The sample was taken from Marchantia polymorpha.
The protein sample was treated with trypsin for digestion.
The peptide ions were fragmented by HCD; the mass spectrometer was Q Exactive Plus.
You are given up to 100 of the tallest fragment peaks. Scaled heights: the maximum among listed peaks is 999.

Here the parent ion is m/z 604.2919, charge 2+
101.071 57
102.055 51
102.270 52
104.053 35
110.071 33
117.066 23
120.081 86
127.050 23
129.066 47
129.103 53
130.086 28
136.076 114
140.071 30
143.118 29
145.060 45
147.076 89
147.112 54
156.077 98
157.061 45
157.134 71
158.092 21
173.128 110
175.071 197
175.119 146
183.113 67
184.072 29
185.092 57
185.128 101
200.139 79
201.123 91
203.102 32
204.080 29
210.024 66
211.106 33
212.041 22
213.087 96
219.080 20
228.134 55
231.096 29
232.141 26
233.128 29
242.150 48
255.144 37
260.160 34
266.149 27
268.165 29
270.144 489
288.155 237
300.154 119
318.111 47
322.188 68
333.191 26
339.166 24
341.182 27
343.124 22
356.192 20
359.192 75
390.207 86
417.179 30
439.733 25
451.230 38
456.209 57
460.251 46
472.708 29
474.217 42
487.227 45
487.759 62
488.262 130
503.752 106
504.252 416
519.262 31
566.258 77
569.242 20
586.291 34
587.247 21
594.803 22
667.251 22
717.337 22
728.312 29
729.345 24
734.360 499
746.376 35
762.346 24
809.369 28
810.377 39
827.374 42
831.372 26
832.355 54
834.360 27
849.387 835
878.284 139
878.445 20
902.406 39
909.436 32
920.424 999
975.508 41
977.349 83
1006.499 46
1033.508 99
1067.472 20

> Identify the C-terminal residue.
R, that is, arginine.

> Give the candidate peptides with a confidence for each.
SSIADMVNTGGR (confidence 99%)

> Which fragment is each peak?
mz,ion
104.053,imm. M
147.076,a_2
157.061,b_2-H2O
157.134,internal IA-CO
158.092,y_1-NH3
173.128,internal SI-CO
175.071,b_2
175.119,y_1
183.113,internal SI-H2O
185.128,internal IA
201.123,internal SI
232.141,y_2
260.160,a_3
270.144,b_3-H2O
288.155,b_3
300.154,internal IAD
318.111,internal ADM
341.182,b_4-H2O
359.192,b_4
390.207,y_4
417.179,internal ADMV
456.209,b_5-H2O
474.217,b_5
487.227,y_5-NH3
504.252,y_5
586.291,y_6-NH3
587.247,b_6-H2O
717.337,y_7-NH3
734.360,y_7
831.372,y_8-H2O
832.355,y_8-NH3
849.387,y_8
920.424,y_9
1033.508,y_10

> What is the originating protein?
Cytosol aminopeptidase domain-containing protein (AXG93_1154s2100, A0A176WSD8), residues 757 to 768; it is shared, with other genes numbering 1.

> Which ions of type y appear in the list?
y1, y2, y4, y5, y7, y8, y9 and y10.

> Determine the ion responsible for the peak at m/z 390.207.
The signal at m/z 390.207 corresponds to y_4, namely the last 4 residues (TGGR), charge 1+.